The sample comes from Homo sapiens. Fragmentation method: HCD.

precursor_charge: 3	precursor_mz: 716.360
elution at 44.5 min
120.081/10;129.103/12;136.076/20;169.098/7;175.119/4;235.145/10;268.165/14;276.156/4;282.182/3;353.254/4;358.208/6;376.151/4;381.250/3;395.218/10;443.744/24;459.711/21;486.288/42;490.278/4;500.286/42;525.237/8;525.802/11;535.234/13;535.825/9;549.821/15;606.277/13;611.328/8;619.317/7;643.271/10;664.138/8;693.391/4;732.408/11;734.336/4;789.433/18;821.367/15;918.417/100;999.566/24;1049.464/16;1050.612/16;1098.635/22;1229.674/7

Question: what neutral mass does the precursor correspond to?
(m/z − 1.00728) × 3 = 2146.058 Da.

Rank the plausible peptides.
PAALHELGPLVMPSQAGSDEK (confidence 90%)

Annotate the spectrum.
ion	m/z
y1-H2O	129.103
b2	169.098
int LGP	268.165
y2	276.156
int LGPL	381.250
b8++	395.218
b9++	443.744
y9++	459.711
b5	490.278
b10++	500.286
y10++	525.237
y5	535.234
b11++	549.821
y6	606.277
b6	619.317
b7	732.408
y7	734.336
b8	789.433
y8	821.367
y9	918.417
b10	999.566
y10	1049.464
b11	1098.635
b12	1229.674

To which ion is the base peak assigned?
You are looking at y9 at m/z 918.417, which corresponds to the last 9 residues (PSQAGSDEK), charge 1+.

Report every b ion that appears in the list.
b2, b5, b6, b7, b8, b9, b10, b11 and b12.

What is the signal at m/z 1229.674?
That peak, m/z 1229.674, is b12: the first 12 residues (PAALHELGPLVM), charge 1+.

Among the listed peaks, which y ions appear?
y2, y5, y6, y7, y8, y9 and y10.